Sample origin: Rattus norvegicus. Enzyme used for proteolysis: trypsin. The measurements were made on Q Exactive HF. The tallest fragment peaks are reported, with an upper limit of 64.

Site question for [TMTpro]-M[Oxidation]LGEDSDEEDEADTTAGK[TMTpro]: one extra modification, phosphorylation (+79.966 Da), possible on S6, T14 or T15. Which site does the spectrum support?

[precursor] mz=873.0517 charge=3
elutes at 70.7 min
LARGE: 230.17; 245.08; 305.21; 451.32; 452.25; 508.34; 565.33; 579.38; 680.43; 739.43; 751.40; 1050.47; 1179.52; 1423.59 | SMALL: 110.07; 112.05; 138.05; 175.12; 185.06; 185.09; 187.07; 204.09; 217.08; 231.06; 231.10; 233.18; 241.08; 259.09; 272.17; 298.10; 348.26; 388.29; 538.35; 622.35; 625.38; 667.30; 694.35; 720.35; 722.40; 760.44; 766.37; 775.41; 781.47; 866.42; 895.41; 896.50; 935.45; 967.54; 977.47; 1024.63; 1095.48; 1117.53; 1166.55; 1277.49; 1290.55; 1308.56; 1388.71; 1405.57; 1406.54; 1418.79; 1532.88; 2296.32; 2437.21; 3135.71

y5 at 781.47, y6 at 896.50 and b9 at 1406.54 can be matched with the modification on S6, but not with it on T14. With the modification on S6 there is a fit to y4 at 680.43, y5 at 781.47 and y6 at 896.50; with it on T15 there is not. The site is S6, and the peptide is written [TMTpro]-M[Oxidation]LGEDS[Phospho]DEEDEADTTAGK[TMTpro].

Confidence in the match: very high
What each peak is:
187.07 → int GE
217.08 → int DT
231.10 → int EE-28
241.08 → int EE-18
245.08 → int ED
259.09 → int EE
305.21 → intact tag
451.32 → y1
452.25 → b1
508.34 → y2
565.33 → b2
579.38 → y3
622.35 → b3
680.43 → y4
751.40 → b4
781.47 → y5
866.42 → b5
896.50 → y6
935.45 → b6-98
967.54 → y7
1050.47 → b7-98
1179.52 → b8-98
1277.49 → b8
1308.56 → b9-98
1406.54 → b9
1423.59 → b10-98